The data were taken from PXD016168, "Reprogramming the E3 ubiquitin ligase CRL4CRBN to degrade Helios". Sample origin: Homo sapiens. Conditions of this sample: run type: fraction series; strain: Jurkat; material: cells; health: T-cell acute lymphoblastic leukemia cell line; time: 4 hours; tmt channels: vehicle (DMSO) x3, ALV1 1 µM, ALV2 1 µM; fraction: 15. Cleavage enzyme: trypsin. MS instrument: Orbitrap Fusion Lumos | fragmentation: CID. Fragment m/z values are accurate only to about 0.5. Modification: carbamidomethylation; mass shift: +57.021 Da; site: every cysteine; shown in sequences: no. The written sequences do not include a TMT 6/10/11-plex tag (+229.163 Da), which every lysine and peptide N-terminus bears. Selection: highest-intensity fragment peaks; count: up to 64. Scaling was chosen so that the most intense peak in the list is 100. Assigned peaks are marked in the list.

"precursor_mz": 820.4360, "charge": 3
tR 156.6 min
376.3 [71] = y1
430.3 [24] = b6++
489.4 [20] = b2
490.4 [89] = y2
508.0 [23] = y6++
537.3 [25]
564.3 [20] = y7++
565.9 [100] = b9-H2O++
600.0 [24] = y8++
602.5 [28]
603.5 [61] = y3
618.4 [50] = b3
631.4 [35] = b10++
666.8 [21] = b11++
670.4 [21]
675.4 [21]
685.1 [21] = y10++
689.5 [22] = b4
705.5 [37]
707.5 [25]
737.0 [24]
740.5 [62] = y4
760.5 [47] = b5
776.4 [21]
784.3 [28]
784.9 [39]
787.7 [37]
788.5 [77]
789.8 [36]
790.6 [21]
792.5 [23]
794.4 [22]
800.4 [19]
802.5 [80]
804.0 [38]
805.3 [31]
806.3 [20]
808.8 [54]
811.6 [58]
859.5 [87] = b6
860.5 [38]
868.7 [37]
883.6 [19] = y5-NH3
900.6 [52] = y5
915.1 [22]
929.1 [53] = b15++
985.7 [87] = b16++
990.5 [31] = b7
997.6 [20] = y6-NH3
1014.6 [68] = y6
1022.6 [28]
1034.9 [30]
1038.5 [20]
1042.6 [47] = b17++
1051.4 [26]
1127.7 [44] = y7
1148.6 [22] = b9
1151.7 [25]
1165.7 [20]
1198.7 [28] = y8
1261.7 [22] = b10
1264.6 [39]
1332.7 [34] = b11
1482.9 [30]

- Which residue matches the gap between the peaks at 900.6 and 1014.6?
  gap=114.0; residue=asparagine (N); residue mass=114.0

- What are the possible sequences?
  CVEAAVMTGLALNCHINK [0.99]

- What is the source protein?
  Glutamyl-tRNA(Gln) amidotransferase subunit B, mitochondrial (GATB, O75879), residues 115 to 132.

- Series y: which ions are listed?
  y1, y2, y3, y4, y5, y6, y7, y8 and y10.

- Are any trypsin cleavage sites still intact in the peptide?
  It has none.